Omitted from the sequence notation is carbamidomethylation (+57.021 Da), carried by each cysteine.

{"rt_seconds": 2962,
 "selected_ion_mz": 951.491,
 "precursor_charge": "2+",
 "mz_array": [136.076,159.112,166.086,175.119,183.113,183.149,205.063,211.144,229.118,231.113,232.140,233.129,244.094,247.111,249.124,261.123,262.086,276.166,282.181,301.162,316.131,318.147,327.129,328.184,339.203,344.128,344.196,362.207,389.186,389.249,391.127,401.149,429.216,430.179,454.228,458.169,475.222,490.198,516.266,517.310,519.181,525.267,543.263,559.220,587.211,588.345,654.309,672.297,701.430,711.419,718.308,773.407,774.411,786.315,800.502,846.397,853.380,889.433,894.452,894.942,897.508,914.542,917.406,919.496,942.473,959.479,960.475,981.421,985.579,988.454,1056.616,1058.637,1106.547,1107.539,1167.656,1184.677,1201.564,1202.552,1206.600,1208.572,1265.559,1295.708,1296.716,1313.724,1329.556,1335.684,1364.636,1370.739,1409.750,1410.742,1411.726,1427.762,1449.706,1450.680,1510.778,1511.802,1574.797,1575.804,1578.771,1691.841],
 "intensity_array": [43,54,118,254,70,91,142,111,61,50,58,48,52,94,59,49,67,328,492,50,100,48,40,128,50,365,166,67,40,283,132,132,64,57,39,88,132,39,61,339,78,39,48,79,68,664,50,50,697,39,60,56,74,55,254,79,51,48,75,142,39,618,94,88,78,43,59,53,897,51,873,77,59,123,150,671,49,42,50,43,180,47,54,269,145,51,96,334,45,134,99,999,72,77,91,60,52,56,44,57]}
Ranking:
* [Formyl]-ISVM[Oxidation]GGEQAANVLAQITR | 0.55
* IS[Formyl]VM[Oxidation]GGEQAANVLAQITR | 0.35
Positional isomers that this scan does not fully resolve.
Source protein: Propionyl CoA carboxylase beta subunit (lpg1827, Q5ZUH1) | Protein positions: 442-459 | Species: Legionella pneumophila | Neutral mass: 1900.967 Da
Identified fragments for the first candidate:
175.119 → y1
276.166 → y2
389.249 → y3
517.310 → y4
588.345 → y5
701.430 → y6
800.502 → y7
914.542 → y8
985.579 → y9
1056.616 → y10
1184.677 → y11
1313.724 → y12
1370.739 → y13
1427.762 → y14
1574.797 → y15
229.118 → b2
328.184 → b3
475.222 → b4
718.308 → b7
917.406 → b9
1201.564 → b12
897.508 → y8-NH3
1167.656 → y11-NH3
1295.708 → y12-H2O
1409.750 → y14-H2O
1410.742 → y14-NH3
525.267 → b6-CH4SO
654.309 → b7-CH4SO
919.496 → prec-CH4SO²⁺
205.063 → int(M[Oxidation]G)
244.094 → int(GGE)
247.111 → int(VM[Oxidation])
262.086 → int(M[Oxidation]GG)
391.127 → int(M[Oxidation]GGE)
1296.716 → y12-H2O 13C
1575.804 → y15 13C

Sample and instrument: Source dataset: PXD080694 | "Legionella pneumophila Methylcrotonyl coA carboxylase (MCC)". Species in the dataset: Legionella pneumophila subsp. pneumophila and Legionella pneumophila subsp. pneumophila str. Philadelphia 1. Recorded for this sample: strain: Philadelphia 1 (ATCC 33152); extract: StrepXT affinity purification, SDS-PAGE gel band. Proteins were cut into peptides with trypsin. Measurements were performed with Orbitrap Exploris 240 as the instrument.